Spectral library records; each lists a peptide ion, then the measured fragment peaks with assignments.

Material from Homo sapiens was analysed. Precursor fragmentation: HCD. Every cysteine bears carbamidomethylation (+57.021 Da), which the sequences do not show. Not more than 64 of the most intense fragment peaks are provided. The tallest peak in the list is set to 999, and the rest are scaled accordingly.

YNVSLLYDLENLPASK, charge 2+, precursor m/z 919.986
110.072 36
110.876 18
119.049 21
120.081 71
129.103 147 y1-H2O+
136.076 527 imm(Y)
147.113 124 y1+
159.092 35
169.099 44 internal PA
173.128 62 internal SL-CO
187.107 35 internal VS
187.144 35
201.123 75 internal SL
214.118 50 internal NV
233.091 77
234.145 184 y2+
256.129 38 internal PAS
258.148 38
261.087 138 b2-NH3+
278.114 889 b2+
283.141 115
284.011 35
292.020 33
346.177 64
377.182 216 b3+
384.224 45 y4-H2O+
396.224 117 internal NLPA
402.234 999 y4+
403.079 71
429.177 50
446.201 78 b4-H2O+
447.193 45
459.266 47
460.217 49
514.267 53
515.318 77 y5+
531.294 38
542.264 54
560.275 43 b5-NH3+
574.285 41
577.301 48 b5+
585.290 50
629.360 148 y6+
668.821 41
673.350 68 b6-NH3+
725.523 41
758.401 220 y7+
768.419 71
861.439 47
871.488 124 y8+
986.514 215 y9+
1062.513 44
1149.582 561 y10+
1151.595 122
1181.604 173
1262.670 402 y11+
1375.770 66
1376.735 59
1462.797 230
1463.781 184
1481.932 50
1668.740 52
Posterior probability: 99%